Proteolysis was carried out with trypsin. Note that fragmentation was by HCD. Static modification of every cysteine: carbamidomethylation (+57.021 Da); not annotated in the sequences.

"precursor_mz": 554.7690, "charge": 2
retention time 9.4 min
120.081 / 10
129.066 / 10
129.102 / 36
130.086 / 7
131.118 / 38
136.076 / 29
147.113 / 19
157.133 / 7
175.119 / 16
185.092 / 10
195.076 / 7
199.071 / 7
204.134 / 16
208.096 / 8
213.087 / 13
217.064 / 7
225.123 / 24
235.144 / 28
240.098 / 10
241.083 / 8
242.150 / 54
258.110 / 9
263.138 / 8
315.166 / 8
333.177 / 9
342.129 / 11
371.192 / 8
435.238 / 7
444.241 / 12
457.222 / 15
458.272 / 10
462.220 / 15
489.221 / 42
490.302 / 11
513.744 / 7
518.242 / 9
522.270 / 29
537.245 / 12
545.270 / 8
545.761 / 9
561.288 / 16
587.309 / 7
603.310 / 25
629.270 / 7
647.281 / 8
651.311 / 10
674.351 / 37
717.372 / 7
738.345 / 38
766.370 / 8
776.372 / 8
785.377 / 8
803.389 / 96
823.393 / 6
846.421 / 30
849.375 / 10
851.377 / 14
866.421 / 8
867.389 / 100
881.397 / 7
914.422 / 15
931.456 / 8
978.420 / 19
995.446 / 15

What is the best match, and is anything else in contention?
  IQESESLM[Oxidation]R	99%

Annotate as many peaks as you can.
175.119 [y1], 225.123 [b2-NH3], 242.150 [b2], 371.192 [b3], 435.238 [y3], 458.272 [y4-CH4SO], 489.221 [y8-H2O++], 522.270 [y4], 545.761 [precursor-H2O++], 651.311 [y5], 738.345 [y6], 803.389 [y7-CH4SO], 849.375 [y7-H2O], 867.389 [y7], 978.420 [y8-NH3], 995.446 [y8]

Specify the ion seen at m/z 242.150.
That's b2 at m/z 242.150, in other words the first 2 residues (IQ), charge 1+.

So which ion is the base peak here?
The annotation at m/z 867.389 is y7, which stands for the last 7 residues (ESESLMR), charge 1+.

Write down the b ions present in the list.
b2 and b3.